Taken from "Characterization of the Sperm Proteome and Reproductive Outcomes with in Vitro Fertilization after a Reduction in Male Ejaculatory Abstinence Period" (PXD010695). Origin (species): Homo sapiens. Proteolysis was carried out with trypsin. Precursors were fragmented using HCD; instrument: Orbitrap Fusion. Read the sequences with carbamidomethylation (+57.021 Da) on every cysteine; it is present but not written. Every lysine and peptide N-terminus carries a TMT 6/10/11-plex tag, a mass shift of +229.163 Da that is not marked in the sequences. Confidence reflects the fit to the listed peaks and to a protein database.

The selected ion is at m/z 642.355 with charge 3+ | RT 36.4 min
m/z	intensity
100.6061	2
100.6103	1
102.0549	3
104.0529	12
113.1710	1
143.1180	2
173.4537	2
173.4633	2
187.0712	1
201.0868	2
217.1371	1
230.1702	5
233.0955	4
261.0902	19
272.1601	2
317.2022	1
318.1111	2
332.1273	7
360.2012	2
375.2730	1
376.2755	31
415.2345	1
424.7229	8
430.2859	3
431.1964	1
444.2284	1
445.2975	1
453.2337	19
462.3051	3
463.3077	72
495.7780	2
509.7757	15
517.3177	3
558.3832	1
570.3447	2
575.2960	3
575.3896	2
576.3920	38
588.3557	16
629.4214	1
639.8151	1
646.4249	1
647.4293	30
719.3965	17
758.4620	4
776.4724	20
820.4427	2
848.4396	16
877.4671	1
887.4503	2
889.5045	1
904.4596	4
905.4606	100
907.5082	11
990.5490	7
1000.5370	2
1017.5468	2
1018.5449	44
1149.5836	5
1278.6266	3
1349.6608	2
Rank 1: SISAMEGIMEALSK (almost certain)
Matched intensity: 86% | Bonds covered: 13 of 13 | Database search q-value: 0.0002 | Precursor neutral mass: 1924.043 Da | Stretches of unproven order: none
Peak identities:
102.05  imm(E)
104.05  imm(M)
187.07  internal EG
201.09  internal EA
230.17  whole tag
233.10  internal ME-CO
261.09  internal ME
272.16  internal ISA
317.20  b1
318.11  internal MEG
332.13  internal AME
376.28  y1
430.29  b2
431.20  internal MEGI
445.30  y2-H2O
463.31  y2
517.32  b3
558.38  y3-H2O
570.34  b4-H2O
576.39  y3
588.36  b4
629.42  y4-H2O
647.43  y4
719.40  b5
758.46  y5-H2O
776.47  y5
820.44  a6
848.44  b6
877.47  a7
887.45  b7-H2O
889.50  y6-H2O
905.46  b7
907.51  y6
990.55  a8
1000.54  b8-H2O
1018.54  b8
1149.58  b9
1278.63  b10
1349.66  b11